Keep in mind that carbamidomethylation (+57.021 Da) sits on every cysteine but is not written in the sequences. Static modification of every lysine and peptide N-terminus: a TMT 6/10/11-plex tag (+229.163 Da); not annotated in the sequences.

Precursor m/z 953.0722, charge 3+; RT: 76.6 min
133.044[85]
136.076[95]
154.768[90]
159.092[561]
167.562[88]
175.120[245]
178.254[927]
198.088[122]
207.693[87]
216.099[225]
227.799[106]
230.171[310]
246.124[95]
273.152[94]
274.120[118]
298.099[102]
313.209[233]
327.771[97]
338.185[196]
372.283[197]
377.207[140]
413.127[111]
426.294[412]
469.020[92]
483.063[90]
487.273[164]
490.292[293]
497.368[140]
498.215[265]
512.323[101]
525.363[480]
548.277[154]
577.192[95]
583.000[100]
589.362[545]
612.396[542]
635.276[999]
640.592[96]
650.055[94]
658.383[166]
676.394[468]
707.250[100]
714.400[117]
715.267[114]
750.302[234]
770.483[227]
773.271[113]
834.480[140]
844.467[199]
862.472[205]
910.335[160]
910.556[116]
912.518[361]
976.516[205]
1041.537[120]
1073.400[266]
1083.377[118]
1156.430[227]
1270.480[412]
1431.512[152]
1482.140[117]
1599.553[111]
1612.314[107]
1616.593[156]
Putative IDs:
* M[Oxidation]IVSWNTTNACNM[Oxidation]YCDHCYR (prob. 99%)
Formula: C115[13C]4H178N33[15N]O38S5; Monoisotopic mass: 2856.1749 Da; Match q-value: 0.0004; Organism: Desulfitobacterium hafniense; Precursor neutral mass: 2856.195 Da; Order taken from the database: T7-M13
Fragment annotation: 133.044 is imm(C(cam)), 136.076 is imm(Y), 159.092 is imm(W), 175.120 is y1, 230.171 is tag ion, 338.185 is y2, 377.207 is b1, 413.127 is internal-CDH, 426.294 is b2-64, 490.292 is b2, 498.215 is y3, 525.363 is b3-64, 589.362 is b3, 612.396 is b4-64, 635.276 is y4, 658.383 is b4-18, 676.394 is b4, 750.302 is y5, 834.480 is a5, 844.467 is b5-18, 862.472 is b5, 910.335 is y6, 912.518 is b6-64, 976.516 is b6, 1073.400 is y7, 1156.430 is y8-64, 1270.480 is y9-64

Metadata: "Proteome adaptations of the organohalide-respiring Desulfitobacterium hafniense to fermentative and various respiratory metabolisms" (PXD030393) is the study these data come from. Sample origin: Desulfitobacterium hafniense DCB-2. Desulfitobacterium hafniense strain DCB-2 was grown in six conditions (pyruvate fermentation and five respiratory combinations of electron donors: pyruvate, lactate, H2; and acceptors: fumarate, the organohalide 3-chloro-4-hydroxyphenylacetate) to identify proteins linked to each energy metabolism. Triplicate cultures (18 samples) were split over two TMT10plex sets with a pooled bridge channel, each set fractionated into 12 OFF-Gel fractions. Conditions of this sample: strain: DCB-2; material: cells; extract: OFF-Gel peptide fraction; fraction: 09. The digest was prepared with trypsin. Setup: Orbitrap Fusion Lumos, HCD.